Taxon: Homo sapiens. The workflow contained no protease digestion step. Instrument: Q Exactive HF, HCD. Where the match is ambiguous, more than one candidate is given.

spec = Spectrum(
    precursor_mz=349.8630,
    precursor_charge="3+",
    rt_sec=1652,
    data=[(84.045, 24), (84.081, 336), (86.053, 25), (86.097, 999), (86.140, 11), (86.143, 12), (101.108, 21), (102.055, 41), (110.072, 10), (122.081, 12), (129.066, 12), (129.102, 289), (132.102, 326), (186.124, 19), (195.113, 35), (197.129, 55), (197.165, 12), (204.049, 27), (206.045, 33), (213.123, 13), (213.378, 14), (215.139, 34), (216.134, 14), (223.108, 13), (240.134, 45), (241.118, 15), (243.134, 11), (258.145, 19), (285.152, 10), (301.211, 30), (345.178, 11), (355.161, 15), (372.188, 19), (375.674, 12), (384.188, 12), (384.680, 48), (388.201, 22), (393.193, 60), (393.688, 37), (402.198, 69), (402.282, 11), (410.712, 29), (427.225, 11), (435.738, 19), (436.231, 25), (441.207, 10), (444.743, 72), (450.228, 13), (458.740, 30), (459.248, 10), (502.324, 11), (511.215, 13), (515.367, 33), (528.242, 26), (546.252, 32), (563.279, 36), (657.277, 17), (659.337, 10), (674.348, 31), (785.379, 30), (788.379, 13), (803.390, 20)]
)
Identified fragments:
| m/z | ion |
|---|---|
| 132.102 | y1 |
| 502.324 | y4 |
| 258.145 | b2 |
| 372.188 | b3 |
| 546.252 | b5 |
| 674.348 | b6 |
| 803.390 | b7 |
| 402.198 | b7 2+ |
| 458.740 | b8 2+ |
| 240.134 | b2-H2O |
| 241.118 | b2-NH3 |
| 355.161 | b3-NH3 |
| 441.207 | b4-H2O |
| 528.242 | b5-H2O |
| 785.379 | b7-H2O |
| 393.193 | b7-H2O 2+ |
| 393.688 | b7-NH3 2+ |
| 450.228 | b8-NH3 2+ |
| 101.108 | a1 |
| 215.139 | internal-EI-CO |
| 216.134 | internal-SK |
| 243.134 | internal-EI |
| 345.178 | internal-SKE |
| 84.045 | E-H2O immonium |
| 84.081 | K-NH3 immonium |
| 86.097 | L/I immonium |
| 102.055 | E immonium |
ID: KENSSKEIL
Posterior probability: 0.99
Other possibilities: -
Formula: C44H78N12O17 | Monoisotopic mass: 1046.5608 Da | Precursor mass error: +6.1 ppm | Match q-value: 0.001 | Protein's organism: Homo sapiens | Residues whose order the peaks leave open: K1-E2